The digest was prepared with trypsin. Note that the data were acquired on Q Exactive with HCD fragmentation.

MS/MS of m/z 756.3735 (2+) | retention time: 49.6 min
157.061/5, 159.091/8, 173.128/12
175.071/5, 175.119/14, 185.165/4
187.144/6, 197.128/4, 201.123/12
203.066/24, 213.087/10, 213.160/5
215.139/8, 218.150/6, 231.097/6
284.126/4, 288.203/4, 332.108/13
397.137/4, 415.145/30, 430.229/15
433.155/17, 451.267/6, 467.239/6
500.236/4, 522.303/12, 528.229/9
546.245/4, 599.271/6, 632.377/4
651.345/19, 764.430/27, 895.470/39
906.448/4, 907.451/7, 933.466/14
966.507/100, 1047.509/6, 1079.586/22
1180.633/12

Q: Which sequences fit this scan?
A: SDETIAMIEAYLR, very high

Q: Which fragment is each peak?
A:
175.071,a2
175.119,y1
187.144,int. TI-28
197.128,int. TI-18
203.066,b2
213.087,int. ET-18
215.139,int. TI
231.097,int. ET
288.203,y2
332.108,b3
415.145,b4-18
433.155,b4
451.267,y3
522.303,y4
528.229,b5-18
546.245,b5
599.271,b6-18
651.345,y5
764.430,y6
895.470,y7
966.507,y8
1079.586,y9
1180.633,y10

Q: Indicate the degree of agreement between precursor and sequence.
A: Since the calculated m/z is 756.3741, the error works out to -0.9 ppm.

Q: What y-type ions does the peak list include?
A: y1, y2, y3, y4, y5, y6, y7, y8, y9 and y10.

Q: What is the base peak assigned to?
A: The peak at m/z 966.507 is assigned to y8, which represents the last 8 residues (AMIEAYLR), charge 1+.